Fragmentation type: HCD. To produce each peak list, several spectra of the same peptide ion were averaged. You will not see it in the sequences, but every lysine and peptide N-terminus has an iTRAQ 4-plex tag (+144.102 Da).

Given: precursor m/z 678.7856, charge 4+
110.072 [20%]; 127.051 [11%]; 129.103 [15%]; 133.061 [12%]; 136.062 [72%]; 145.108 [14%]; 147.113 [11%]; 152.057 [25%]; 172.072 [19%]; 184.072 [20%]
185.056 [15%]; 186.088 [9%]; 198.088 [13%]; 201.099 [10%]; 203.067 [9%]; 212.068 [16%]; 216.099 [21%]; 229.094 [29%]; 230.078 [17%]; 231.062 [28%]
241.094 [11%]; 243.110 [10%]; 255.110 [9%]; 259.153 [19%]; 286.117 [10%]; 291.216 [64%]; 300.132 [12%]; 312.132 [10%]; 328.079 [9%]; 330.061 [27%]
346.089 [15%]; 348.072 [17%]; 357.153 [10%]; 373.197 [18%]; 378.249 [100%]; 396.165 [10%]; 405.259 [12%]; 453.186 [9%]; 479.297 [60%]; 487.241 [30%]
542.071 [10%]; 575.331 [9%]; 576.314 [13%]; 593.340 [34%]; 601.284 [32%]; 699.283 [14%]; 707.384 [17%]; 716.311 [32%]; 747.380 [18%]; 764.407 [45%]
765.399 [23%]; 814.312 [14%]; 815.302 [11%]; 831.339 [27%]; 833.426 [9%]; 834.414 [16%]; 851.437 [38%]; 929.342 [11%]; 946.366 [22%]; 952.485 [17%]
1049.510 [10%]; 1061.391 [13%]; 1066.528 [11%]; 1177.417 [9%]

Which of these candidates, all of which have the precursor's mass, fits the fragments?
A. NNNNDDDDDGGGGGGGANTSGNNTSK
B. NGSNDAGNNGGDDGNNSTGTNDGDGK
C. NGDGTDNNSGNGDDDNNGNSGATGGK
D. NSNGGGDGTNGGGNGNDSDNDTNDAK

Answer A: NNNNDDDDDGGGGGGGANTSGNNTSK. Totals of matched b and y ions: 17 for A, 2 for B, 3 for C and 2 for D.

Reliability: 99%
Ion assignments:
m/z 291.216: y1
m/z 378.249: y2
m/z 479.297: y3
m/z 593.340: y4
m/z 707.384: y5
m/z 764.407: y6
m/z 851.437: y7
m/z 952.485: y8
m/z 1066.528: y9
m/z 259.153: b1
m/z 373.197: b2
m/z 487.241: b3
m/z 601.284: b4
m/z 716.311: b5
m/z 831.339: b6
m/z 946.366: b7
m/z 1061.391: b8
m/z 575.331: y4-H2O
m/z 576.314: y4-NH3
m/z 747.380: y6-NH3
m/z 833.426: y7-H2O
m/z 834.414: y7-NH3
m/z 1049.510: y9-NH3
m/z 699.283: b5-NH3
m/z 814.312: b6-NH3
m/z 929.342: b7-NH3
m/z 172.072: int GN
m/z 186.088: int AN
m/z 198.088: int NT-H2O
m/z 201.099: int NN-CO
m/z 203.067: int DD-CO
m/z 216.099: int NT
m/z 229.094: int NN
m/z 230.078: int ND
m/z 231.062: int DD
m/z 243.110: int GAN
m/z 286.117: int GNN
m/z 300.132: int GGAN
m/z 346.089: int DDD
m/z 145.108: cleaved tag
m/z 765.399: y6 isotope
m/z 815.302: b6-NH3 isotope